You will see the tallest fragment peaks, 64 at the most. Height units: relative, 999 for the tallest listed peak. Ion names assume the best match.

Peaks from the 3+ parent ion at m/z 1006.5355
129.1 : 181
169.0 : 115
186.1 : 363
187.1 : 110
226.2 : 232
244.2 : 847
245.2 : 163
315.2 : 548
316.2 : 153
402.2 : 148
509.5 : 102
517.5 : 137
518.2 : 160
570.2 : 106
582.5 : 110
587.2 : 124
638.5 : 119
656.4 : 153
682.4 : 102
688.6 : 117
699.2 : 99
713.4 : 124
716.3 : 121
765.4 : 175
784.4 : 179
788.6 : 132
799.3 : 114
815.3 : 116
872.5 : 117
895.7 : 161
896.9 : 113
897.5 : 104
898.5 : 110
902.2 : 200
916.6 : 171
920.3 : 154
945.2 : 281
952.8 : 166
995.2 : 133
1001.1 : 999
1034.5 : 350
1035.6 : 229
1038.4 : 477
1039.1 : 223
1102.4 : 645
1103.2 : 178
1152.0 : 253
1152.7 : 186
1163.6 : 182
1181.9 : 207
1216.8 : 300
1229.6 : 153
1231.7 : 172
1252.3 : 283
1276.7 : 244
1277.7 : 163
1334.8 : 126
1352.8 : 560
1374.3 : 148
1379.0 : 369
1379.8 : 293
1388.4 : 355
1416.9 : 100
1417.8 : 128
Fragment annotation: 129.1 -> y1-H2O | 169.0 -> b2-NH3 | 186.1 -> b2 | 226.2 -> y2-H2O | 244.2 -> y2 | 315.2 -> y3 | 402.2 -> b4 | 570.2 -> b6-NH3 | 582.5 -> y10²⁺ | 587.2 -> b6 | 656.4 -> y6 | 688.6 -> y12²⁺ | 699.2 -> b7-NH3 | 716.3 -> b7 | 765.4 -> b15²⁺ | 784.4 -> y7 | 788.6 -> y14²⁺ | 815.3 -> b8 | 895.7 -> y16²⁺ | 897.5 -> y8 | 902.2 -> y25³⁺ or b25³⁺ | 1034.5 -> y9 | 1035.6 -> y9 13C | 1038.4 -> y19²⁺ | 1102.4 -> y20²⁺ | 1152.0 -> y21²⁺ | 1163.6 -> y10 | 1181.9 -> b22²⁺ | 1276.7 -> y11 | 1277.7 -> y11 13C | 1379.0 -> b26-H2O²⁺ | 1416.9 -> y26²⁺
Interpretation: NAESNAEVKGLDVDSLVIEHIQVNKAPK (99%)
PTMs: none; Molecular formula: C130H217N37O45; Error: +0.6 ppm; Matched intensity: 53%; Bonds covered: 18 of 27; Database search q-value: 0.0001

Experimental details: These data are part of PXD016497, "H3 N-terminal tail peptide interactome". The specimen is from Xenopus laevis. Streptavidin beads carrying biotinylated H3.3 tail peptides incubated with interphase or mitotic egg extracts, washed, on-bead trypsin/LysC digestion, C18 StageTip desalting; RSLCnano nanoLC coupled to an Orbitrap Fusion Tribrid; Sequest HF search (Proteome Discoverer). Sample conditions: material: egg extract; extract: biotinylated H3.3 N-terminal tail peptide pull-down, streptavidin beads. The digest was prepared with trypsin. Peptides were fragmented with HCD. Fragment tolerance: 0.5 m/z.